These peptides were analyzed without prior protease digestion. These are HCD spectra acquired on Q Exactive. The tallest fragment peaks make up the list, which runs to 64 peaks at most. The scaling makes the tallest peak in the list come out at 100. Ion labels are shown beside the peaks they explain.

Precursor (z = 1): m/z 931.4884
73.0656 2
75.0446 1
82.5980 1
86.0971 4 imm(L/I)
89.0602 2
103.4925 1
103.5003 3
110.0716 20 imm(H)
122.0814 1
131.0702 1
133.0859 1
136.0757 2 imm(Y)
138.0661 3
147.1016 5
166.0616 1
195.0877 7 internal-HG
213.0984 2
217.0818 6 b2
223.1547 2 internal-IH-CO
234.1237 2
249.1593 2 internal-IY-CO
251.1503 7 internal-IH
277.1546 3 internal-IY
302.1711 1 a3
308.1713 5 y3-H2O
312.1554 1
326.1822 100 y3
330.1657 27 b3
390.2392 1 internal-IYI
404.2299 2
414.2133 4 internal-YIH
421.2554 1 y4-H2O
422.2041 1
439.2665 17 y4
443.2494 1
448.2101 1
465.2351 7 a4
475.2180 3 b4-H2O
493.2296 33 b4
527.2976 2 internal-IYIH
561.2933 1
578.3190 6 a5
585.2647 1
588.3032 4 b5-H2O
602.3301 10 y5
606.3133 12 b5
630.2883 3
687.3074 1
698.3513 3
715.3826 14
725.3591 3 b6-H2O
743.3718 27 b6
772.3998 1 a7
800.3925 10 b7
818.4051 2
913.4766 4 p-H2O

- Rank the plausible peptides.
  SEIYIHGL
How sure: 99%

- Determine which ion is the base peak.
  m/z 326.1822 = y3; the last 3 residues (HGL), charge 1+.

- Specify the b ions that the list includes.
  b2, b3, b4, b5, b6 and b7.

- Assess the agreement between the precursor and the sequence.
  Expected m/z 931.4884; deviation 0.0 ppm.